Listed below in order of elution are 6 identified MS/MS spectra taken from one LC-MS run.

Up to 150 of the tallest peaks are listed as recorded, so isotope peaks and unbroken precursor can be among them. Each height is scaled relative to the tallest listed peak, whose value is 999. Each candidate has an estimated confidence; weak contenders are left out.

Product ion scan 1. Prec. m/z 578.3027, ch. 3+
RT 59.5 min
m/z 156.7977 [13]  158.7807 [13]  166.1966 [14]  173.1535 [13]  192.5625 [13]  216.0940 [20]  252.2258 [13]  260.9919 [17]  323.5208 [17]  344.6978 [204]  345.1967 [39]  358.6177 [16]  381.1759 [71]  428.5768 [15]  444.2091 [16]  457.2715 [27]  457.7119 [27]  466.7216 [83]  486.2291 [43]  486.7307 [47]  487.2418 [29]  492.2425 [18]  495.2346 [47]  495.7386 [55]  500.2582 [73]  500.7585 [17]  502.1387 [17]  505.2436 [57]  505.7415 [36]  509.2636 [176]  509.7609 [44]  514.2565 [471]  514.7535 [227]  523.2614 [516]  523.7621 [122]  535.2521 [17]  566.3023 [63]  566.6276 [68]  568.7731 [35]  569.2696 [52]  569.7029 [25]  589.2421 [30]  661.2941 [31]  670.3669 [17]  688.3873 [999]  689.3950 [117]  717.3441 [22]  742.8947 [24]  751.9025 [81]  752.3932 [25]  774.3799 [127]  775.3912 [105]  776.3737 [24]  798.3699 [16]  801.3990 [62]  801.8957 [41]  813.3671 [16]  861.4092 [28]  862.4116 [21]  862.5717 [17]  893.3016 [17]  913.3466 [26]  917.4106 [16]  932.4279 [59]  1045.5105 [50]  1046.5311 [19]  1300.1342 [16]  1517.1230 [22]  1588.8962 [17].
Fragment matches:
- y6, 688.3873
- y6++, 344.6978
- y13++, 751.9025
- b5, 589.2421
- b6 +K, 717.3441
- b8 +NT, 932.4279
- b8++, 466.7216
- b9 +L, 1045.5105
- b9++, 523.2614
- b14++, 801.3990
- y6-H2O, 670.3669
- y13-H2O++, 742.8947
- b7-H2O, 813.3671
- b8-H2O++, 457.7119
- b9-H2O++, 514.2565
- y6++ isotope, 345.1967
- b9-H2O++ isotope, 514.7535
- b9++ isotope, 523.7621
- y6 isotope, 689.3950
- b14++ isotope, 801.8957
Putative peptide: TETQEKNTLPTKETI
How sure: 90%
PTMs: none
Backbone bonds with an ion: 6 of 14
Species: Homo sapiens

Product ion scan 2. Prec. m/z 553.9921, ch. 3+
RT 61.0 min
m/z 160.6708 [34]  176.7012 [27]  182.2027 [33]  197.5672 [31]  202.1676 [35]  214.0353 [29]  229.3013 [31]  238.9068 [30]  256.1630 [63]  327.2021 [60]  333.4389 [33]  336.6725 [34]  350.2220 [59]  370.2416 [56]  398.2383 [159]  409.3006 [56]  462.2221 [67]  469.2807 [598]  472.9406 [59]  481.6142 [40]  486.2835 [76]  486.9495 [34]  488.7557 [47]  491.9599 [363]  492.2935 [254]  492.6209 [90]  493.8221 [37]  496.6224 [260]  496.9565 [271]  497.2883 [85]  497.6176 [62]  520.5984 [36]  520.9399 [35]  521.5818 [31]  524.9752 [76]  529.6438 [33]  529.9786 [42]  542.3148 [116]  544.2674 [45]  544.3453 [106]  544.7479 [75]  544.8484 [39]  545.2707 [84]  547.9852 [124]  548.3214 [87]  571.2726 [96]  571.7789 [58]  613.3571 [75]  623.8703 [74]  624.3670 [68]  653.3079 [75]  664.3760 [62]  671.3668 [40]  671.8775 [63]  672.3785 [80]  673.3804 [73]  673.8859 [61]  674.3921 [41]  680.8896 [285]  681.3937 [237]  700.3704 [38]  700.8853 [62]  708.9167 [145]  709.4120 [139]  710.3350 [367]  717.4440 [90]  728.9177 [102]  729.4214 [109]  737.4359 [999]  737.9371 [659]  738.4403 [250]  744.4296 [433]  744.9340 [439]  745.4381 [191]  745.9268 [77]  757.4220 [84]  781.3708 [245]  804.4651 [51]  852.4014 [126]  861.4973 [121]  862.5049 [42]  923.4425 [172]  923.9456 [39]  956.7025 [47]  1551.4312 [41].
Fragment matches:
- y7, 717.4440
- y9 +GS, 861.4973
- y12++ +KEK, 623.8703
- y13++ +N, 680.8896
- y14++ +L, 737.4359
- y15+++ +V, 524.9752
- b6, 671.3668
- b14++, 700.8853
- b15++ +L, 757.4220
- y7-H2O++, 350.2220
- y13-H2O++, 671.8775
- y13-NH3++, 672.3785
- y14-NH3++, 728.9177
- prec-H2O+++, 547.9852
- VLN internal, 327.2021
- prec-H2O+++ isotope, 548.3214
- y12++ isotope, 624.3670
- y13++ isotope, 681.3937
- y14-NH3++ isotope, 729.4214
- y14++ isotope, 737.9371
- y14++ 2nd isotope, 738.4403
- y9 isotope, 862.5049
Putative peptide: SVLNKEKGSSASLVLK
How sure: 99%
PTMs: none
Backbone bonds with an ion: 9 of 15
Species: Homo sapiens

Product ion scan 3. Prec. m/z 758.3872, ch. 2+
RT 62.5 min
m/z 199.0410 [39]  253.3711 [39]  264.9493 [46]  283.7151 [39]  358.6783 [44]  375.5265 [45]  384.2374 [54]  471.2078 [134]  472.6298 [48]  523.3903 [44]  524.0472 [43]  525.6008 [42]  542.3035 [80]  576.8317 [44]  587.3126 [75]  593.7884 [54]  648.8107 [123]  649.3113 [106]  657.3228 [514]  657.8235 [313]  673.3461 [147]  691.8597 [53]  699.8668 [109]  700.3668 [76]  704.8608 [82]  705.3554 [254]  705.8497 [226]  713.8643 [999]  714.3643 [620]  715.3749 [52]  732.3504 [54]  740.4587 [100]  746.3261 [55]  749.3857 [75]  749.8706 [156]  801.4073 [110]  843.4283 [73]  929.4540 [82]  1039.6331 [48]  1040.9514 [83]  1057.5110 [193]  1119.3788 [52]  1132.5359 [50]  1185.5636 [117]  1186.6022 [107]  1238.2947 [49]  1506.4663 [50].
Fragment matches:
- y5, 587.3126
- y7 +QQ, 843.4283
- y10 +ASM, 1132.5359
- b3 +NIR, 384.2374
- b5 +AS, 542.3035
- b6 +M, 673.3461
- b7 +Q, 801.4073
- b8 +Q, 929.4540
- b9 +Q, 1057.5110
- b10 +Q, 1185.5636
- b11++ +Q, 657.3228
- b12++ +L, 713.8643
- b11-NH3++, 648.8107
- b12-H2O++, 704.8608
- b12-NH3++, 705.3554
- prec-H2O++, 749.3857
- prec-NH3++, 749.8706
- b11-NH3++ isotope, 649.3113
- b11++ isotope, 657.8235
- b12++ isotope, 714.3643
Putative peptide: NIRASMQQQQQLA
How sure: 99%
PTMs: none
Backbone bonds with an ion: 9 of 12
Species: Homo sapiens

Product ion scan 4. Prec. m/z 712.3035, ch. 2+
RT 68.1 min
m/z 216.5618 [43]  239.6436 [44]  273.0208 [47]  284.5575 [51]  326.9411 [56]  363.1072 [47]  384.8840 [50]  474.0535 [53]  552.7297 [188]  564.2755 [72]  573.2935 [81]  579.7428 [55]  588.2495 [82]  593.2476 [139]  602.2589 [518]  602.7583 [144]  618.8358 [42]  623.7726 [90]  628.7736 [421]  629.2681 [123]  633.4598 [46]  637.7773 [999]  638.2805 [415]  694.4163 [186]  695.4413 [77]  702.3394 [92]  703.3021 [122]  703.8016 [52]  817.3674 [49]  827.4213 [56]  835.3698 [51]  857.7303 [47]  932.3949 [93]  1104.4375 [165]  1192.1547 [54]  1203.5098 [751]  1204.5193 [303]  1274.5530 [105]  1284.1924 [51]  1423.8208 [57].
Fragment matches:
- b5, 573.2935
- b6 +E, 702.3394
- b7 +D, 817.3674
- b8 +D, 932.3949
- b10 +GD, 1104.4375
- b10++, 552.7297
- b11 +V, 1203.5098
- b11++, 602.2589
- b12 +A, 1274.5530
- b12++, 637.7773
- b11-H2O++, 593.2476
- b12-H2O++, 628.7736
- prec-H2O++, 703.3021
- b11++ isotope, 602.7583
- b12++ isotope, 638.2805
- prec-H2O++ isotope, 703.8016
- b11 isotope, 1204.5193
Putative peptide: SSRLEEDDGDVAM
How sure: 99%
PTMs: none
Backbone bonds with an ion: 7 of 12
Species: Homo sapiens

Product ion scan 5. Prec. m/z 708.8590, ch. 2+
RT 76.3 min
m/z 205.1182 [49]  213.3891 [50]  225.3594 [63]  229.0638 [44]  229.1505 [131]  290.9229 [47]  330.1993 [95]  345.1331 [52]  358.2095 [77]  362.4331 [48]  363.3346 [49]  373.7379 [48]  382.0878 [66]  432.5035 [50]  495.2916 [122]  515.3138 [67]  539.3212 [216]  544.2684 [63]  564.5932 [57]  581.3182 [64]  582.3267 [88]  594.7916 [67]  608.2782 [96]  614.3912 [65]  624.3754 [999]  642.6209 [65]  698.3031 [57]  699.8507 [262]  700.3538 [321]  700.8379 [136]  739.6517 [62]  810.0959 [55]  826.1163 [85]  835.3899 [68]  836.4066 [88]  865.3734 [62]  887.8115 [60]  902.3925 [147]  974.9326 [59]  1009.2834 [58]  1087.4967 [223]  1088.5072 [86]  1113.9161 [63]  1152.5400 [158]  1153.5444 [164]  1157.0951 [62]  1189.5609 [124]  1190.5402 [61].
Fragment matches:
- y2 +PI, 229.1505
- y3 +T, 330.1993
- y5 +GK, 515.3138
- y6 +V, 614.3912
- b9, 902.3925
- b11 +GK, 1087.4967
- b11++, 544.2684
- b12++ +T, 594.7916
- prec-H2O++, 699.8507
- prec-NH3++, 700.3538
- b11 isotope, 1088.5072
Putative peptide: SSSGEAFHVGKTPI
How sure: 90%
PTMs: none
Backbone bonds with an ion: 4 of 13
Species: Bos taurus

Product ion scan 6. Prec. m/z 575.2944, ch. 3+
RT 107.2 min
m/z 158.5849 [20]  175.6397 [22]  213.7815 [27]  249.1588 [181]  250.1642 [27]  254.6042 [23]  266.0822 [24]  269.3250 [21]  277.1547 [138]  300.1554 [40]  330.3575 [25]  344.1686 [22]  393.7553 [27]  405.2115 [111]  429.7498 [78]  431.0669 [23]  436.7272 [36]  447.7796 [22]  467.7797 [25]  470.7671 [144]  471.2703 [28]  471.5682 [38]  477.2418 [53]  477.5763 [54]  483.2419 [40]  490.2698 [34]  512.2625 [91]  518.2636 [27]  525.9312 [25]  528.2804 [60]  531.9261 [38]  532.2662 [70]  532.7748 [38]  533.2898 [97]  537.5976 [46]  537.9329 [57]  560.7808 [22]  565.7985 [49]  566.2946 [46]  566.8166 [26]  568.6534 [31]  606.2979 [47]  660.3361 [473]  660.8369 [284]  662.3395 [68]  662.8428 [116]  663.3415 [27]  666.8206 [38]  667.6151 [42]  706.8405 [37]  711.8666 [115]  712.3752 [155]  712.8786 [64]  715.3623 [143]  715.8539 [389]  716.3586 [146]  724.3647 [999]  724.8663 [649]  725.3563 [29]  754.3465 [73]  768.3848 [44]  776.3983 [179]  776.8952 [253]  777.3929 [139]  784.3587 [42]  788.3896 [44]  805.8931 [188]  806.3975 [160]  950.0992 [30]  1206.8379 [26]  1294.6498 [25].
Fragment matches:
- y8++, 470.7671
- y9++ +D, 528.2804
- y11++ +YT, 660.3361
- y12++ +Q, 724.3647
- y13++ +Y, 805.8931
- y13+++, 537.5976
- b2 +LY, 277.1547
- b3 +Q, 405.2115
- b6 +YTD, 784.3587
- y12-H2O++, 715.3623
- y12-NH3++, 715.8539
- a2, 249.1588
- a2 isotope, 250.1642
- y8++ isotope, 471.2703
- y13+++ isotope, 537.9329
- y11++ isotope, 660.8369
- y12-NH3++ isotope, 716.3586
- y12++ isotope, 724.8663
- y13++ isotope, 806.3975
Putative peptide: LYQYTDGKFNSKFI
How sure: 90%
PTMs: none
Backbone bonds with an ion: 5 of 13
Species: Homo sapiens

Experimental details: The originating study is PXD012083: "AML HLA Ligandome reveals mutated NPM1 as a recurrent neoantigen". The analysed material came from Homo sapiens. Sample details: material: peripheral blood mononuclear cells; clinical group: acute myeloid leukemia; extract: HLA-bound peptides (immunoprecipitation). The peptides went into the measurement without being digested by a protease. MS2 fragmentation method: CID.